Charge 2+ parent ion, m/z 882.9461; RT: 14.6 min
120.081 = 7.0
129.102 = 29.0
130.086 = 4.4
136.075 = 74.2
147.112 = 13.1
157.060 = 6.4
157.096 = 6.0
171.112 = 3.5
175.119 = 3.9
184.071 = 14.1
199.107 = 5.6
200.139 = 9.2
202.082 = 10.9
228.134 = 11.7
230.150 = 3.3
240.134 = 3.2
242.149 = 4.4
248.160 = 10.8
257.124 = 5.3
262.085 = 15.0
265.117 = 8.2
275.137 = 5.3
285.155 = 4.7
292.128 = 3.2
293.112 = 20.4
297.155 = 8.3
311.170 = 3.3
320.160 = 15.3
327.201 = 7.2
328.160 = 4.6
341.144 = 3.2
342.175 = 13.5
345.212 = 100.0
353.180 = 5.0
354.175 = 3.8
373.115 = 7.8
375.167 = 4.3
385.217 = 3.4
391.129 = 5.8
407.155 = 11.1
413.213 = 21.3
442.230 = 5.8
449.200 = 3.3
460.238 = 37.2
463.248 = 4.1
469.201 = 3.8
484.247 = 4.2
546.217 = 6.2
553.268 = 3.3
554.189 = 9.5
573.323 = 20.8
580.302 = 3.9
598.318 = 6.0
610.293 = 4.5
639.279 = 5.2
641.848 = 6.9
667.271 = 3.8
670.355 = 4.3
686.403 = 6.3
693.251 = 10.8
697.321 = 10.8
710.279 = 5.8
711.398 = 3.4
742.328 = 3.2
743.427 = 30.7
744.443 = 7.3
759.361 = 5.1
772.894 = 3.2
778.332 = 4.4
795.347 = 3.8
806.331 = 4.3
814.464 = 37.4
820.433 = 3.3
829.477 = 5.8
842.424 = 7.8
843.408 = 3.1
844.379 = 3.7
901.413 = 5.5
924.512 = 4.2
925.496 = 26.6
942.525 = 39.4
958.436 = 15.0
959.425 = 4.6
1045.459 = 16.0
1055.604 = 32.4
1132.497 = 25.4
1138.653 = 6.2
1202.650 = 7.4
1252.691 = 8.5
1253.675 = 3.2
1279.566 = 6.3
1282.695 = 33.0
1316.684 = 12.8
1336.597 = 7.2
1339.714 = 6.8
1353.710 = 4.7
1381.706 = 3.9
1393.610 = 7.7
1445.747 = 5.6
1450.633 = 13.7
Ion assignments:
- y3, 345.212
- immonium Y, 136.075
- y9, 942.525
- y8, 814.464
- y4, 460.238
- y10, 1055.604
- y7, 743.427
- a2, 129.102
- y9-17, 925.496
- y5, 573.323
- int. YE, 293.112
- b3, 320.160
- int. NM[Oxidation], 262.085
- y1, 147.112
- y12, 1316.684
- int. YEN, 407.155
- b6-17, 693.251
- y2, 248.160
- int. YENM[Oxidation], 554.189
- y12-64, 1252.691
- int. YE-28, 265.117
- int. ENM[Oxidation]-18, 373.115
- y11, 1202.650
- y3-18, 327.201
- y6, 686.403
- b5-17, 546.217
- b2, 157.096
- y4-18, 442.230
- int. ENM[Oxidation], 391.129
- b6, 710.279
- int. PT, 199.107
- int. QAG, 257.124
- b7-64, 759.361
- int. IQ, 242.149
- y1-17, 130.086
- b7-17, 806.331
- int. NM[Oxidation]I, 375.167
- y9-18, 924.512
- y9-17(2+), 463.248
- int. GI, 171.112
- b4, 449.200
- y2-18, 230.150
Best candidate: GVYENM[Oxidation]IQAGIIDPTK
Estimated confidence: 99%
Calculated mass: 1763.8764 Da
Backbone bonds with an ion: 14 of 15
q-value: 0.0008
Source protein: 60 kDa heat shock protein, mitochondrial (hspA, Q54J97)
Position in protein: 500-515
Order taken from the database: G1-V2

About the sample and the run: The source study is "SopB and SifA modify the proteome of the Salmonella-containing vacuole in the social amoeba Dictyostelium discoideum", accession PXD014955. The study's record names Dictyostelium discoideum and Salmonella enterica subsp. enterica serovar Typhimurium str. 14028S. The peptides result from digestion with trypsin. Fragmentation: HCD; instrument: Q Exactive.